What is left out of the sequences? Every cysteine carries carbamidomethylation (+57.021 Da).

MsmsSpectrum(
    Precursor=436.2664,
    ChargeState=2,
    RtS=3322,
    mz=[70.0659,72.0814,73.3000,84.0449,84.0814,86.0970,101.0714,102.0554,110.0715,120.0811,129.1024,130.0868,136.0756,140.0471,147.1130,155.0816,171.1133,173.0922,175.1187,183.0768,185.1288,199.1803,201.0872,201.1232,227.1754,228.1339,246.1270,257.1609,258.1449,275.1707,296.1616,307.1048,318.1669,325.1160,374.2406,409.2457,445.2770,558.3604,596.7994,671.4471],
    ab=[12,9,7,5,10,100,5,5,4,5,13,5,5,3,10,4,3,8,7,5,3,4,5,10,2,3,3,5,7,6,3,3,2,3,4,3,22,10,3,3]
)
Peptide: EALLAVQK (confidence 99%)
Mods: none | Theoretical neutral mass: 870.5175 Da | Share of listed intensity explained: 78% | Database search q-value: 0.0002 | From protein: V-type proton ATPase subunit H (NEMVEDRAFT_v1g164874, A7S0D1) | Neutral mass: 870.518 Da | Order not fixed by the main ion series: E1-A2
Marked peaks: imm(V) = 72.0814 | imm(E-H2O) = 84.0449 | imm(K-NH3) = 84.0814 | imm(L/I) = 86.0970 | imm(Q) = 101.0714 | a1 = 102.0554 | y1-H2O = 129.1024 | y1-NH3 = 130.0868 | y1 = 147.1130 | int(AV) = 171.1133 | a2 = 173.0922 | b2-H2O = 183.0768 | int(AL) = 185.1288 | int(LL-CO) = 199.1803 | b2 = 201.0872 | int(LL) = 227.1754 | int(VQ) = 228.1339 | y2-H2O = 257.1609 | y2-NH3 = 258.1449 | y2 = 275.1707 | b3-H2O = 296.1616 | y3 = 374.2406 | b4-H2O = 409.2457 | y4 = 445.2770 | y5 = 558.3604 | y6 = 671.4471

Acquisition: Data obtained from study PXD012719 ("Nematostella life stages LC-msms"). Source species: Nematostella vectensis. Digested with trypsin. Spectra from Q Exactive, fragmentation method HCD.